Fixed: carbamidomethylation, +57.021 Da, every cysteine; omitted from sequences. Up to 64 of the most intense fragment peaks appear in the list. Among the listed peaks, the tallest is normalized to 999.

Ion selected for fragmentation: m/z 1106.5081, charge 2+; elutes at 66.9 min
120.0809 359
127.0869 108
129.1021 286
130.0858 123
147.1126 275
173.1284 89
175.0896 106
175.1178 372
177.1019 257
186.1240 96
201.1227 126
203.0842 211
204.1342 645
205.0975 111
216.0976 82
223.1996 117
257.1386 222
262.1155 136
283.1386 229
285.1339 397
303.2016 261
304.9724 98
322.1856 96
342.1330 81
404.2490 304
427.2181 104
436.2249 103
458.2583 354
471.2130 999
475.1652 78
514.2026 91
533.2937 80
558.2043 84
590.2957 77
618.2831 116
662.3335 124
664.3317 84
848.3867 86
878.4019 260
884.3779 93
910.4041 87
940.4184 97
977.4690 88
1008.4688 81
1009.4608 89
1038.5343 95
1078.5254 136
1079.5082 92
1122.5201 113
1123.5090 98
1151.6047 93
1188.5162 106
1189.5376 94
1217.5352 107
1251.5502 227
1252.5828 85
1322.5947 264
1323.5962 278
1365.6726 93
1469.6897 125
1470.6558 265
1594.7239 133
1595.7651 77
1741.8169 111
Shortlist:
  WFHFNDSTVTVTDEETVGK, probability 99%
Mods: none; Chemical formula: C99H142N24O34; Mass error: -4.7 ppm; Intensity explained: 43%; Bonds covered: 12 of 18; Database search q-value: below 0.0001; Source protein: Ubiquitin carboxyl-terminal hydrolase 3 (Usp3, Q91W36); Protein's organism: Mus musculus
Peak annotations:
| m/z | ion |
|---|---|
| 147.1126 | y1 +K |
| 204.1342 | y2 +G |
| 303.2016 | y3 +V |
| 404.2490 | y4 +T |
| 533.2937 | y5 +E |
| 662.3335 | y6 +E |
| 878.4019 | y8 +TD |
| 977.4690 | y9 +V |
| 1078.5254 | y10 +T |
| 1365.6726 | y13 +STV |
| 1594.7239 | y15 +ND |
| 1741.8169 | y16 +F |
| 471.2130 | b3 +WFH |
| 618.2831 | b4 +F |
| 129.1021 | y1-H2O |
| 130.0858 | y1-NH3 |
| 186.1240 | y2-H2O |
| 1217.5352 | b10-H2O |
| 475.1652 | TDEE internal |
| 514.2026 | HFND internal |
| 120.0809 | Imm-F |
Further peaks fit a co-eluting peptide: AMLSGPGQFAENETNEVNFR, 2+, precursor 1106.01. Ions: y1 175.1178, b2 203.0842, y2 322.1856, y8 1008.4688, y9 1122.5201, y10 1251.5502, y11 1322.5947

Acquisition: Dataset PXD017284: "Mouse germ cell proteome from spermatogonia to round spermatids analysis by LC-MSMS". Species of origin: Mus musculus. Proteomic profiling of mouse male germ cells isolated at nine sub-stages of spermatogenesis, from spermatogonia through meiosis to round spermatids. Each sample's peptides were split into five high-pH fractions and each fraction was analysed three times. Experimental condition: material: male germ cells; fraction: fraction 1. Proteolysis was carried out with trypsin. MS instrument: Q Exactive HF | fragmentation: HCD.